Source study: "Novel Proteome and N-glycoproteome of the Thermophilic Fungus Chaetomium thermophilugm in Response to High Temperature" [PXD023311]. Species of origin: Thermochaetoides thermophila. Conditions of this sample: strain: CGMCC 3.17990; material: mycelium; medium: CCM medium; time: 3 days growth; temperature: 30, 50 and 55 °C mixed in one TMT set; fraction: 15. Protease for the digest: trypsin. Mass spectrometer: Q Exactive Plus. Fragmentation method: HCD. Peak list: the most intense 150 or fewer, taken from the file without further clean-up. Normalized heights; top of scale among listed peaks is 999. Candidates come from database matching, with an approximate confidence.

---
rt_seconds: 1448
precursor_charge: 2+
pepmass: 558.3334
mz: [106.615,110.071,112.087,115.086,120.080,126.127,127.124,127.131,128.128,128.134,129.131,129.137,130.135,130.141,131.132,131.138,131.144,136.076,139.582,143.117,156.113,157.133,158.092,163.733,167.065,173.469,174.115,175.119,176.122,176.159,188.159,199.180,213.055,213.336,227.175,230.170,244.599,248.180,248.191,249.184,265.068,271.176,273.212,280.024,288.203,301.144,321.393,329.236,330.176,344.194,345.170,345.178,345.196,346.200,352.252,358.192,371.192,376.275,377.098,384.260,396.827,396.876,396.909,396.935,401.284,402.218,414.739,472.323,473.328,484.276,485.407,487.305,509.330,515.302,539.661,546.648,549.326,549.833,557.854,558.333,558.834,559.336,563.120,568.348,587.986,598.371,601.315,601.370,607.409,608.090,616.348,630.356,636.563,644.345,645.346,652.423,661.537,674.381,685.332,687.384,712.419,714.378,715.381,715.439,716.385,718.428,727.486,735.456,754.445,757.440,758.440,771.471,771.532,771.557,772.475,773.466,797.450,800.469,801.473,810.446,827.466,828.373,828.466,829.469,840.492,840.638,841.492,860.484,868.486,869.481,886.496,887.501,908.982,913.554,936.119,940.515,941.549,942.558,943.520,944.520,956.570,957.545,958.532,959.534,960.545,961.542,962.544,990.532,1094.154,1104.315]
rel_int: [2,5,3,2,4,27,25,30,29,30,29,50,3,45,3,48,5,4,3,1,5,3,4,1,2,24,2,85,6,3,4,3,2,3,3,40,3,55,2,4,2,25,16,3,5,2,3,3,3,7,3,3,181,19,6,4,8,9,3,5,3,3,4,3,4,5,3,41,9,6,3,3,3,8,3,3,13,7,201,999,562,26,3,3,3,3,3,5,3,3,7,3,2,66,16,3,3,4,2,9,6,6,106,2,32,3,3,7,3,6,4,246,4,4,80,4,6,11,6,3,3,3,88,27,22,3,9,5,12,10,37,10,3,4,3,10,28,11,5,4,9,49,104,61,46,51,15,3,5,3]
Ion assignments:
558.333  precursor²⁺
558.834  precursor²⁺ M+1
771.471  y7
345.196  b1
715.381  b5
828.466  b6
175.119  y1
772.475  y7 M+1
644.345  b4
129.137  tag reporter
131.138  tag reporter
130.141  tag reporter
472.323  y4
230.170  whole tag
716.385  b5 M+1
127.131  tag reporter
128.134  tag reporter
129.131  tag reporter
128.128  tag reporter
941.549  b7
829.469  b6 M+1
126.127  tag reporter
559.336  precursor²⁺ M+2
127.124  tag reporter
271.176  y2-NH3
346.200  b1 M+1
645.346  b4 M+1
549.326  precursor-H2O²⁺
942.558  b7 M+1
800.469  a6
473.328  y4 M+1
687.384  a5
515.302  b3
371.192  int. GLEA
616.348  a4
549.833  precursor-H2O²⁺ M+1
801.473  a6 M+1
176.122  y1 M+1
601.370  y5
384.260  y3-NH3
288.203  y2
402.218  b2
131.144  tag reporter
158.092  y1-NH3
401.284  y3
913.554  a7
112.087  Imm-R-NH3
487.305  a3
754.445  y7-NH3
227.175  int. II
131.132  tag reporter
199.180  int. II-CO
130.135  tag reporter
Hits:
1) (tmt)-N(deam)GLEAIIR (firm, 99%)
Mods: a TMT 6/10/11-plex tag on the N-terminus and deamidation on N1
Error: -2.4 ppm
From protein: Serine/threonine-protein phosphatase (CTHT_0028160, G0S7H5)
Residues: 548-555
Organism: Chaetomium thermophilum
Observed mass: 1114.652 Da